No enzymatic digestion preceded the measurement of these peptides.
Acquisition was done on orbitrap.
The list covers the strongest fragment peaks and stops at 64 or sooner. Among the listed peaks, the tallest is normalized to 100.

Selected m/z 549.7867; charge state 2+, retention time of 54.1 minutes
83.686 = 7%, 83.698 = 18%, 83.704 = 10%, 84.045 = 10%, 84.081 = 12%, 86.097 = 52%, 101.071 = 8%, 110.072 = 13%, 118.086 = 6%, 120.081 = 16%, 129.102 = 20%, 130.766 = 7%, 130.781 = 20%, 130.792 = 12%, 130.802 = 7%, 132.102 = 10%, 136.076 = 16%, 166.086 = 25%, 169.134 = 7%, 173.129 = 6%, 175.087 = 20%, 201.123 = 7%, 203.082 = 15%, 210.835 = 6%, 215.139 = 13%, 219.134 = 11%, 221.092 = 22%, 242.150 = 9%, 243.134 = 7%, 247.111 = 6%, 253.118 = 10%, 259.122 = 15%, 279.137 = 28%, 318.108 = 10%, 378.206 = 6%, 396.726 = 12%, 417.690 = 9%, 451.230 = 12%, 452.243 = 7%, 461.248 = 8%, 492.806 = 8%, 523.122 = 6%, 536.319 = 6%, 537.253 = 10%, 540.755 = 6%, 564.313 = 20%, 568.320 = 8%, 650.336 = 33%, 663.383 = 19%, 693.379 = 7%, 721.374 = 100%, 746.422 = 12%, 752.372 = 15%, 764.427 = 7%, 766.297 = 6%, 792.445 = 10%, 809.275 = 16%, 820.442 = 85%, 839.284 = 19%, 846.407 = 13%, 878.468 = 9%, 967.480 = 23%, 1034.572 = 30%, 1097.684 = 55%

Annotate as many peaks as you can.
132.102 is y(1) +L | 279.137 is y(2) +M[Oxidation] | 378.206 is y(3) +V | 537.253 is b(4) | 650.336 is b(5) +I | 721.374 is b(6) +A | 820.442 is b(7) +V | 967.480 is b(8) +M[Oxidation] | 215.139 is y(2)-CH4SO | 764.427 is y(7)-CH4SO | 693.379 is a(6) | 792.445 is a(7) | 451.230 is int. HEIA | 84.045 is immonium E-H2O | 86.097 is immonium L/I | 110.072 is immonium H

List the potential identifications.
NRHEIAVM[Oxidation]L
Assignment confidence: 85%

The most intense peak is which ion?
The peak at m/z 721.374 belongs to b(6), i.e. the first 6 residues (NRHEIA), charge 1+.

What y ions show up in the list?
y1, y2 and y3.